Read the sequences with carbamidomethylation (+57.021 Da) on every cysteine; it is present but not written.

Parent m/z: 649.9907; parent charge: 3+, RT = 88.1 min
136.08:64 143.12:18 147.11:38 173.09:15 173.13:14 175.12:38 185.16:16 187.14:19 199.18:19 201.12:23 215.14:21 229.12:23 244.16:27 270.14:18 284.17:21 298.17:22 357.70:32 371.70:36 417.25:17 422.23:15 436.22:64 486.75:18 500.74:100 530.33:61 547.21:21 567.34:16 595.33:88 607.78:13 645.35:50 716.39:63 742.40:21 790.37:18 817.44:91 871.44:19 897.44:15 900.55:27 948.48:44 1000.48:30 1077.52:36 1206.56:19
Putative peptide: LTRSHFEEMTADLLER [very high]
Elemental formula: C83H134N24O28S; Matched intensity: 71%; Measured neutral mass: 1946.950 Da
Peak assignments:
ion	m/z
internal-TA	173.09
y1	175.12
a2	187.14
internal-DL-28	201.12
b2	215.14
internal-DL	229.12
b5^2	298.17
b6^2	371.70
y3	417.25
b7^2	436.22
b8^2	500.74
y4	530.33
a5	567.34
b5	595.33
b10-18^2	607.78
y5	645.35
y6	716.39
b6	742.40
y7	817.44
b7	871.44
y8	948.48
b8	1000.48
y9	1077.52
y10	1206.56

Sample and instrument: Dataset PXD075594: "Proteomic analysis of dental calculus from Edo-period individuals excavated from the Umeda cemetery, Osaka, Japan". Calculus (<10 mg) decalcified with EDTA (Tryps-IN protocol); EDTA supernatant and washed pellet fractions digested with trypsin and Lys-C, C18 StageTip cleanup; LC-MS/MS on Orbitrap Q Exactive Plus. Proteins were proteolysed with trypsin. MS/MS on Q Exactive Plus, fragmentation by HCD.